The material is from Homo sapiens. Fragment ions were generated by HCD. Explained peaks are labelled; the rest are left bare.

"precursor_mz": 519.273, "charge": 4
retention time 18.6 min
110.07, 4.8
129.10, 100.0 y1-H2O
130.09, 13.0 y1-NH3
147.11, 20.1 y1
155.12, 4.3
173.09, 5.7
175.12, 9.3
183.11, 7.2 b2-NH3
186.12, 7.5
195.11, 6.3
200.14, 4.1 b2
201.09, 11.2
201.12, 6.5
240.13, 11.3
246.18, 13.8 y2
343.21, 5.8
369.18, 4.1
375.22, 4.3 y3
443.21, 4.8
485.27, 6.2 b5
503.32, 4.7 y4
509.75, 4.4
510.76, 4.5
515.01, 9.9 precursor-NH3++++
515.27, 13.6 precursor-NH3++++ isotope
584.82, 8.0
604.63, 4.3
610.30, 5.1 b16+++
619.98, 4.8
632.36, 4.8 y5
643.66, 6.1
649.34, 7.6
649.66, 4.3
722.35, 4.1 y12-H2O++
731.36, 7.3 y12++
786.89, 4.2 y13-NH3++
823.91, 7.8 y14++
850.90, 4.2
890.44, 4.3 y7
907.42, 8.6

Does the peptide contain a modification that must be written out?
No, nothing to report.

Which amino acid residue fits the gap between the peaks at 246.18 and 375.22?
Gap: 129.04 | Match: glutamate (E) | Residue mass: 129.04

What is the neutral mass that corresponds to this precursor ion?
The m/z less the proton mass (1.00728), all multiplied by 4, is 2073.063 Da.

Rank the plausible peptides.
  KAEVGKGEQKEEEEKEVK: almost certain, 99%

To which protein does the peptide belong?
Neurofilament medium polypeptide (NEFM, P07197), residues 693 to 710.

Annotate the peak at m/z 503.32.
The peak at m/z 503.32 comes from y4, that is, the last 4 residues (KEVK), charge 1+.

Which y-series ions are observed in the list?
y1, y2, y3, y4, y5, y7, y12 and y14.

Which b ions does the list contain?
b2, b5 and b16.